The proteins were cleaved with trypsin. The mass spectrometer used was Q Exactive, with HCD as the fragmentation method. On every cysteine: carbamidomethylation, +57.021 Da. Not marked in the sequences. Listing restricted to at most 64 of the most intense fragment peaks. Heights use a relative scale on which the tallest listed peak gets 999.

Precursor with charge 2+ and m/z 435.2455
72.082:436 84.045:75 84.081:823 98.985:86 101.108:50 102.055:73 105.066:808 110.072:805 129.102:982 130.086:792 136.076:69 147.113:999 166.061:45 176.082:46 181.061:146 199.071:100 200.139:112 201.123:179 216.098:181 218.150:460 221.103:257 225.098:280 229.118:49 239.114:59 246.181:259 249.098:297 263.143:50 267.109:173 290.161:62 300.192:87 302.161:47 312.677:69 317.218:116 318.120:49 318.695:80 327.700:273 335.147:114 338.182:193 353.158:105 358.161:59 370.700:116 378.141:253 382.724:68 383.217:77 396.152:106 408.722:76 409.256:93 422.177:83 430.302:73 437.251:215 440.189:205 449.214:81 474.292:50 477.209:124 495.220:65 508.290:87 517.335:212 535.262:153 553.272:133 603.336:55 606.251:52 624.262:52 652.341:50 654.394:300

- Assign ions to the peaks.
  y1 at 147.113, y1-H2O at 129.102, Imm-K-NH3 at 84.081, Imm-H at 110.072, y1-NH3 at 130.086, y2 at 218.150, Imm-V at 72.082, y6 at 654.394, int. HS at 225.098, y6++ at 327.700, int. HSLV at 437.251, y5 at 517.335, b4 at 440.189, int. HSL at 338.182, b2 at 216.098, y2-NH3 at 201.123, b5-H2O at 535.262, b5 at 553.272, y3 at 317.218, b3-H2O at 335.147, y2-H2O at 200.139, b3 at 353.158, b2-NH3 at 199.071, y3-NH3 at 300.192, b4-H2O at 422.177, y6-H2O++ at 318.695, y7-NH3++ at 383.217, Imm-Q-NH3 at 84.045, y4 at 430.302, y7-H2O++ at 382.724, Imm-K at 101.108, b6 at 652.341

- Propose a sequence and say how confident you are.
  SQHSLVAK, very strong, 99%

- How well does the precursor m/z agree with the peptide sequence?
  By calculation the m/z is 435.2456, which means an error of -0.3 ppm.

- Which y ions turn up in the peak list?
  y1, y2, y3, y4, y5 and y6.